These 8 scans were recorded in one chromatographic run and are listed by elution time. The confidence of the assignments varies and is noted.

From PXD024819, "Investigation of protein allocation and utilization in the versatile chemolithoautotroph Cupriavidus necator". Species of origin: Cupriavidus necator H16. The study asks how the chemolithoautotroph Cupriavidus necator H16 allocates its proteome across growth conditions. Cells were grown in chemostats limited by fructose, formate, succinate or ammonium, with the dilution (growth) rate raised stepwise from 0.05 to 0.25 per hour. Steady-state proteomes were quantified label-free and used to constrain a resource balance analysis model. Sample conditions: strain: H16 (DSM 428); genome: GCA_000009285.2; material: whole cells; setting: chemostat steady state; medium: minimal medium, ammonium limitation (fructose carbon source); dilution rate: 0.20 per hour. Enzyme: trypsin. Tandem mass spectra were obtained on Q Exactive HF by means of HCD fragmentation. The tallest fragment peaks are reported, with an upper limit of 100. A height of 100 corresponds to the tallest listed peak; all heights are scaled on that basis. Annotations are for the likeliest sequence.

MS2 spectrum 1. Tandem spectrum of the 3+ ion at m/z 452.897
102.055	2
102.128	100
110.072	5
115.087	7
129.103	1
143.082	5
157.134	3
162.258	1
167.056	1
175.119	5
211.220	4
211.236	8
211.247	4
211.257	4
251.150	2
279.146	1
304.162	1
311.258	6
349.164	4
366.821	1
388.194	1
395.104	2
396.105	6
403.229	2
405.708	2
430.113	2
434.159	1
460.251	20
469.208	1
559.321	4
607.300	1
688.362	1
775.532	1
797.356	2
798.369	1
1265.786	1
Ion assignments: none made
Suggested sequence: not identified

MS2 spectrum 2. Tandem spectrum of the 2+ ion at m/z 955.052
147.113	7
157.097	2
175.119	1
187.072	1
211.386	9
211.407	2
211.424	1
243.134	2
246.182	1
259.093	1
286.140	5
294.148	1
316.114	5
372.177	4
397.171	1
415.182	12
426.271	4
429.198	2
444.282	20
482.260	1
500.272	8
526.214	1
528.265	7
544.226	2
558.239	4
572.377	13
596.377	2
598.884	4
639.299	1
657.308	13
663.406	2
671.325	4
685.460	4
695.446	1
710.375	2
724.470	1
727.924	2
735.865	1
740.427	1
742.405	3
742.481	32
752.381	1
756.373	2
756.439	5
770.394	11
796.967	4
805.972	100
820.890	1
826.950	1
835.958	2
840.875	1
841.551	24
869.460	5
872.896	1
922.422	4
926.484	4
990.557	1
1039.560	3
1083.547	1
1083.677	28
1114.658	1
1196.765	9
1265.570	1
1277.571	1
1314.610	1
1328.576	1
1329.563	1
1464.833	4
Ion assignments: none made
Suggested sequence: no confident match

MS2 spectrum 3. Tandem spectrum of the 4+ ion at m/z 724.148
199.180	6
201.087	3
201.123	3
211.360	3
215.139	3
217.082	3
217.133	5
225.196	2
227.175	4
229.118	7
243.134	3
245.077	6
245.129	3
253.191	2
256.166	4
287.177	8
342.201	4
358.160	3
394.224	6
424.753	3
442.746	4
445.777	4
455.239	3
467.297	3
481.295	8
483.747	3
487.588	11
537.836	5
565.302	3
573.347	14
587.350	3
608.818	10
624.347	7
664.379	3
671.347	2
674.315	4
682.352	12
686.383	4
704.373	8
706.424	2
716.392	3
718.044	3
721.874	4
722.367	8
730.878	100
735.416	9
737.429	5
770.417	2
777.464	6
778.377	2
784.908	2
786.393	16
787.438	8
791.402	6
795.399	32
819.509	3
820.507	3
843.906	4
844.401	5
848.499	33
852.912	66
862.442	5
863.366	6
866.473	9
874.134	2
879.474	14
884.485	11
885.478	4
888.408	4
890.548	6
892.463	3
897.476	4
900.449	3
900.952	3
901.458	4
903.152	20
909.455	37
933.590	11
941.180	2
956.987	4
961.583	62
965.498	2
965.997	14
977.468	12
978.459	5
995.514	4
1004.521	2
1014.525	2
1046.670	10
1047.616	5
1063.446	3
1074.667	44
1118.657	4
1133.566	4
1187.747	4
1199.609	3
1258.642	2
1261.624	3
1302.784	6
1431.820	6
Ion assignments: none made
Suggested sequence: unassigned

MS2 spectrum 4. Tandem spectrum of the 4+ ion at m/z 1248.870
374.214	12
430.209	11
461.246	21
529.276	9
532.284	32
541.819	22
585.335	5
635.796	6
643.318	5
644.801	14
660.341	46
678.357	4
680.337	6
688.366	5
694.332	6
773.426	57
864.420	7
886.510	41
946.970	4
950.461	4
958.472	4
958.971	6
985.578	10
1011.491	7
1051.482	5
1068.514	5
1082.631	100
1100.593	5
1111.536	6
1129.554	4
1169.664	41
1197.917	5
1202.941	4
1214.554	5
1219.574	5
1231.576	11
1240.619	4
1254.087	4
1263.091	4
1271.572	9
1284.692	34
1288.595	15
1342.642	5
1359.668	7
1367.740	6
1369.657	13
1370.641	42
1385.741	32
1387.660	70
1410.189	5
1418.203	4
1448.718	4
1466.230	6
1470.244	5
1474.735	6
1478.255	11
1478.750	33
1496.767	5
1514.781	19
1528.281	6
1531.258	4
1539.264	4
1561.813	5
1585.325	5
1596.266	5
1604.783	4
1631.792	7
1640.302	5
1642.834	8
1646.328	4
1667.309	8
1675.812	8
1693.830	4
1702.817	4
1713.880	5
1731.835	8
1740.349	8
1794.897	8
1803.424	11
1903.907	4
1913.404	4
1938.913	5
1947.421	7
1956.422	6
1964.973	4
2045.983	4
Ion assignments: none made
Suggested sequence: unknown

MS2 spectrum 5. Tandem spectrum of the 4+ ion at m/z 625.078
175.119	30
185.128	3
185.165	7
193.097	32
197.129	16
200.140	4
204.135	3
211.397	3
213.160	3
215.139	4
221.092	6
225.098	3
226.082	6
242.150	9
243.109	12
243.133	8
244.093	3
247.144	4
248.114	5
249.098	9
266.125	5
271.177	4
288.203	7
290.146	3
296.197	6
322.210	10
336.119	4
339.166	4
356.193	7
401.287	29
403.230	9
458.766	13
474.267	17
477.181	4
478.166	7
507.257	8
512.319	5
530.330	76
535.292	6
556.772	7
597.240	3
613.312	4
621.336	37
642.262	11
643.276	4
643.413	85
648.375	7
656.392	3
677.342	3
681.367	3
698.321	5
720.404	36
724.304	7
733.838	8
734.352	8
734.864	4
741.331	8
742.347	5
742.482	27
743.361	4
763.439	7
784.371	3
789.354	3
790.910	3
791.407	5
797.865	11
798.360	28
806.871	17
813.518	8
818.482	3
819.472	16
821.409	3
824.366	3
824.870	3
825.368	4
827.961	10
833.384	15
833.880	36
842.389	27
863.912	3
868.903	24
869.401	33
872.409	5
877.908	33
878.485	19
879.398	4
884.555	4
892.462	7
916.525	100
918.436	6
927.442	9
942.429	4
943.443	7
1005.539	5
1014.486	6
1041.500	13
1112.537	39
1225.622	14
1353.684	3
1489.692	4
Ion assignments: none made
Suggested sequence: no reliable match

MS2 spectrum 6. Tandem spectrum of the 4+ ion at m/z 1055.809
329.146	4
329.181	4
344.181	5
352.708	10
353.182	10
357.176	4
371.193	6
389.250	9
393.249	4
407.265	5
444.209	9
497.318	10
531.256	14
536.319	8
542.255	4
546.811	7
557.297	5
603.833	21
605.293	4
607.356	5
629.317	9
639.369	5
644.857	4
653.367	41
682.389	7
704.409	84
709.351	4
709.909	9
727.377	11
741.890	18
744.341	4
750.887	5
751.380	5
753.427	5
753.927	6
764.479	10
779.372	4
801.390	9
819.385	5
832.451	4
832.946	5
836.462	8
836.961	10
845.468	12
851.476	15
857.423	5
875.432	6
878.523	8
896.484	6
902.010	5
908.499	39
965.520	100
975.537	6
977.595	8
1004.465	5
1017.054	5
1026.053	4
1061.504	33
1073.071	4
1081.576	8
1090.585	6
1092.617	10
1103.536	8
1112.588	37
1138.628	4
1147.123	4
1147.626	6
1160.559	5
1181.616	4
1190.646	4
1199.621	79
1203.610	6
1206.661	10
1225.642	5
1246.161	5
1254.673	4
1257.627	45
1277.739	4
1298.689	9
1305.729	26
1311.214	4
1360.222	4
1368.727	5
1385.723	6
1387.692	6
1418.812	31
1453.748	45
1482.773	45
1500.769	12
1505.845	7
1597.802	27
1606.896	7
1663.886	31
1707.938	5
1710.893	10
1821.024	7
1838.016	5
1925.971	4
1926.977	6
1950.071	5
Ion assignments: none made
Suggested sequence: no reliable match

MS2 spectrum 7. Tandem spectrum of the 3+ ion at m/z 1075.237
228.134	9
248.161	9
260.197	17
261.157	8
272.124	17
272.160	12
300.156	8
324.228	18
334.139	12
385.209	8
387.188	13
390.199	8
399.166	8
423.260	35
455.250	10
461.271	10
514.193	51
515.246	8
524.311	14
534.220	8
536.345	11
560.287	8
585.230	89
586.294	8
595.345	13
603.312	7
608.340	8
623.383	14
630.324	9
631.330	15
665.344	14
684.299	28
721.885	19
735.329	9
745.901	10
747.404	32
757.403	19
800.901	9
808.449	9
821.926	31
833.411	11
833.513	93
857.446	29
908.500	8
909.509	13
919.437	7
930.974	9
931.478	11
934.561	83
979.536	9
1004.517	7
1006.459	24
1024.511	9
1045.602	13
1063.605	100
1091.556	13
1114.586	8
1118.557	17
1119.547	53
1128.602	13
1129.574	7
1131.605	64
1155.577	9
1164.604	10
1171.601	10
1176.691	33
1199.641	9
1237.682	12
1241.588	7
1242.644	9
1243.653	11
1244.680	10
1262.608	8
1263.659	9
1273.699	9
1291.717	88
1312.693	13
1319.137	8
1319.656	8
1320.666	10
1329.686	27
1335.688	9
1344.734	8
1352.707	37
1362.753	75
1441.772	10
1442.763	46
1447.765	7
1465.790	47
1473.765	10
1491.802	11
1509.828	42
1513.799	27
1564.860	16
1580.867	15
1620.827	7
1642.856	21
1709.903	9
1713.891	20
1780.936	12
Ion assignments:
- 261.157: y3
- 390.199: y4
- 747.404: y7
- 1131.605: y11
- 1244.680: y12
- 1473.765: y14
- 1620.827: y15
- 979.536: b11
- 1164.604: b13
- 1263.659: b14
- 1114.586: y11-NH3
Suggested sequence: GVGPALNDALAGQVQVLFDNLPSSLPFIEGGK
ID confidence: 0.90
Other candidates: nothing close
Modified residues: none
Molecular formula: C146H231N37O45
Calculated mass: 3222.6925 Da
Cleavages seen: 10 of 31
Residues whose order the peaks leave open: G1-A11, G12-Q13, Q15-L17, D19-N20, P22-L25, P26-I28, G30-K32

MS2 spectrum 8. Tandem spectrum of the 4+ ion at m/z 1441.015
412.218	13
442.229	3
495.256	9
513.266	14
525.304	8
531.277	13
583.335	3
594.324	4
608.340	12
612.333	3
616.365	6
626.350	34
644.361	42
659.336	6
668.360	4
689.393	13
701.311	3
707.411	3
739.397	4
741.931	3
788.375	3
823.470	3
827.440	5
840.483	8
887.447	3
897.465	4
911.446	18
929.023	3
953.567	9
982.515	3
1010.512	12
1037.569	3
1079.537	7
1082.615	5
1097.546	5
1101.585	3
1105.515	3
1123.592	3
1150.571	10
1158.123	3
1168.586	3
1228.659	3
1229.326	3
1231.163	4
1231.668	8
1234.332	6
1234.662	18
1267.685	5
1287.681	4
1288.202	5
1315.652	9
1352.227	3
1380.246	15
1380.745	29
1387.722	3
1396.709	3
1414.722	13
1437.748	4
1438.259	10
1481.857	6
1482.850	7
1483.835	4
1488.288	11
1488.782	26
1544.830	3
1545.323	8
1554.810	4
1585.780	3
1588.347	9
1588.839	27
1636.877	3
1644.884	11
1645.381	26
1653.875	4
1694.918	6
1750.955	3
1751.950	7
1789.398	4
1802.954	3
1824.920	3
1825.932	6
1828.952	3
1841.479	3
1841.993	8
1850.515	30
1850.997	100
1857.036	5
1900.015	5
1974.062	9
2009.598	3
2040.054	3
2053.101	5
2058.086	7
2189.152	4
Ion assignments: none made
Suggested sequence: unknown